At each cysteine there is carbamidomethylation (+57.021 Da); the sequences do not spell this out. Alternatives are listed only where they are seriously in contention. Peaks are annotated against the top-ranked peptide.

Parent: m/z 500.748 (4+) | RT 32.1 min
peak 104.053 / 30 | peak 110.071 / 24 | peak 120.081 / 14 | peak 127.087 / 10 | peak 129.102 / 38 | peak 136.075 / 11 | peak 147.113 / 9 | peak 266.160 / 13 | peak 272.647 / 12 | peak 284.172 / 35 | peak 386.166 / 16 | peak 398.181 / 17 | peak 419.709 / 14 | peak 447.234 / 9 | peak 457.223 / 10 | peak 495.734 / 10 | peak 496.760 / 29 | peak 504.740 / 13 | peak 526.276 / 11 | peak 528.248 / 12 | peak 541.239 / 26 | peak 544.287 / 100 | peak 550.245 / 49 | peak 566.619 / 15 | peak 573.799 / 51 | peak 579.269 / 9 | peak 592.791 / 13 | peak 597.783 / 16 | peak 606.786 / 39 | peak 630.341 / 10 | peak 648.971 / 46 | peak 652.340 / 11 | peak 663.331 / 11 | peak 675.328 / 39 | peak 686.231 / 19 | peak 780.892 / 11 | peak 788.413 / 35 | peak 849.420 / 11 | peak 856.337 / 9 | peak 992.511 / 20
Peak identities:
- y1, 147.113
- y2, 284.172
- y3, 447.234
- y4, 544.287
- y4++, 272.647
- y5, 675.328
- y6, 788.413
- b7++, 419.709
- b9++, 550.245
- b10++, 606.786
- b11++, 663.331
- y1-H2O, 129.102
- y2-H2O, 266.160
- y4-H2O, 526.276
- b9-H2O++, 541.239
- b10-H2O++, 597.783
- internal PYH, 398.181
- internal PHCAI, 579.269
- imm(M), 104.053
- imm(H), 110.071
- imm(Y), 136.075
Ranking:
1. MKPHCAICTLLMPYHK [high]
Modifications: only the fixed ones | Calculated mass: 1998.9664 Da | Matched intensity: 62% | Backbone bonds with an ion: 8 of 15 | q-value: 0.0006 | Neutral mass: 1998.963 Da

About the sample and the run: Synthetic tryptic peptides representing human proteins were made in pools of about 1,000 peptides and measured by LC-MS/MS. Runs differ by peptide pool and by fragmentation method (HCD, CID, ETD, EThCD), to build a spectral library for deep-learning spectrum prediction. The sample: run type: standard; material: synthetic tryptic peptide pool. The measurements used Orbitrap Fusion ETD as the mass spectrometer and HCD for fragmentation. Sample: chemically synthesised peptides.